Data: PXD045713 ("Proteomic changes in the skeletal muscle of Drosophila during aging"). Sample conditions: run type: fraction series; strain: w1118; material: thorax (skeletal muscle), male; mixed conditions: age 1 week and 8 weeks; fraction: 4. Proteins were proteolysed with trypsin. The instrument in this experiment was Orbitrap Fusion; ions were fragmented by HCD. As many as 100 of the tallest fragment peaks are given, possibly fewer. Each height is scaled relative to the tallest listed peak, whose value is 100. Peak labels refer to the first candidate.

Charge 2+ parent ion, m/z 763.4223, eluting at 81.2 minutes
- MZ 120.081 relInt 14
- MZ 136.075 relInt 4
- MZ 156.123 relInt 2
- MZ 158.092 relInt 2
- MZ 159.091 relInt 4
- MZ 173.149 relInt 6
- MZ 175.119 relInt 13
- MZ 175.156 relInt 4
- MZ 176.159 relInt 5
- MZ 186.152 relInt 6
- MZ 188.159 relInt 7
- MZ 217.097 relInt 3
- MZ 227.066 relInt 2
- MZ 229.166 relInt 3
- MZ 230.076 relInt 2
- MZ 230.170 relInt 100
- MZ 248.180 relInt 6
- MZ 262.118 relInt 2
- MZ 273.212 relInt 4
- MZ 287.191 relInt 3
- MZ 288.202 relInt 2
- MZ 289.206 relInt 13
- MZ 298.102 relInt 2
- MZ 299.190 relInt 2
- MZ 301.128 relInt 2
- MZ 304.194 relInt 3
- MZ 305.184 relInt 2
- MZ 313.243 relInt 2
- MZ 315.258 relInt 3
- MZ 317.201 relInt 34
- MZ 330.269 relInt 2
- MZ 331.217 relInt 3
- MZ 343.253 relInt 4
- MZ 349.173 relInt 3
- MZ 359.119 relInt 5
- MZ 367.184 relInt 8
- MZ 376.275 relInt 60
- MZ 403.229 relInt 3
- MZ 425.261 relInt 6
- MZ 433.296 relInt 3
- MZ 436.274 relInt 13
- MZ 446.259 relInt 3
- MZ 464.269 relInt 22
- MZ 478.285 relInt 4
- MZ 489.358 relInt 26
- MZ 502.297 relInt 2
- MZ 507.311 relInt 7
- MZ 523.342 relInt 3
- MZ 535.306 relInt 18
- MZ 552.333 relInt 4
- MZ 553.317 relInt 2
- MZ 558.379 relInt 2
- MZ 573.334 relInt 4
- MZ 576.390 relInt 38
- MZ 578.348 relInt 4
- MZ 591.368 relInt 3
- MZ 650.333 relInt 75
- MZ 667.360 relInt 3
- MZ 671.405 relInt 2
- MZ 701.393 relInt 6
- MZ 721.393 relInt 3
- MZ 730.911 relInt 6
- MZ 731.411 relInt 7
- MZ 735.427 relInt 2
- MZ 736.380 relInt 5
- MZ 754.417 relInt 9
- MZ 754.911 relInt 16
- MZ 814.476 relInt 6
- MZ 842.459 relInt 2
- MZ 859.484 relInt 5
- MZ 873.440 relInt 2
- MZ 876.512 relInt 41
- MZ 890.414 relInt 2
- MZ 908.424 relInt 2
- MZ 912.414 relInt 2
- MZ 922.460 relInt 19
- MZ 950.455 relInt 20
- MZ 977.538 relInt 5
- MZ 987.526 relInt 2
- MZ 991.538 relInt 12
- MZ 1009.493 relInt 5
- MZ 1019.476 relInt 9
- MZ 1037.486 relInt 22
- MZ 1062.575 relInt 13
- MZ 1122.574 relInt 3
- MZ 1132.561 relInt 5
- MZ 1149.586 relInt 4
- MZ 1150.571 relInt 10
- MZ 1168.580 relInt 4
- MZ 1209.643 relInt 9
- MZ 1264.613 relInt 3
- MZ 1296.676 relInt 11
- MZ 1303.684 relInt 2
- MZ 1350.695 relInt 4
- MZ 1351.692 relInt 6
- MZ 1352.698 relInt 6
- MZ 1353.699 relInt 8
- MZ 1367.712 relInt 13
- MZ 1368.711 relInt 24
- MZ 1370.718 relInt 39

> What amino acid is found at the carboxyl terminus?
Lysine, symbol K.

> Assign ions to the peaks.
m/z 376.275: y1 +K[TMT6plex]
m/z 489.358: y2 +L
m/z 576.390: y3 +S
m/z 876.512: y5 +NW
m/z 991.538: y6 +D
m/z 1062.575: y7 +A
m/z 1209.643: y8 +F
m/z 317.201: b1 +[TMT6plex]-S
m/z 464.269: b2 +F
m/z 535.306: b3 +A
m/z 650.333: b4 +D
m/z 950.455: b6 +NW
m/z 1037.486: b7 +S
m/z 1150.571: b8 +L
m/z 558.379: y3-18
m/z 859.484: y5-17
m/z 446.259: b2-18
m/z 1019.476: b7-18
m/z 1132.561: b8-18
m/z 289.206: a1
m/z 436.274: a2
m/z 507.311: a3
m/z 922.460: a6
m/z 1009.493: a7
m/z 1122.574: a8
m/z 754.417: precursor-18^2+
m/z 754.911: precursor-17^2+
m/z 230.076: DN internal
m/z 301.128: NW internal
m/z 120.081: immonium F
m/z 159.091: immonium W
m/z 230.170: intact tag

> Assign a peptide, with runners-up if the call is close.
[TMT6plex]-SFADNWSLK[TMT6plex] (0.99)

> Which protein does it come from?
IP02589p (CG31873, Q1WW96), residues 259 to 267; number of other genes with the same peptide: 1.

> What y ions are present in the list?
y1, y2, y3, y5, y6, y7 and y8.

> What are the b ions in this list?
b1, b2, b3, b4, b6, b7 and b8.

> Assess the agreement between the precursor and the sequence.
m/z calculated: 763.4244. Resulting error: -2.7 ppm.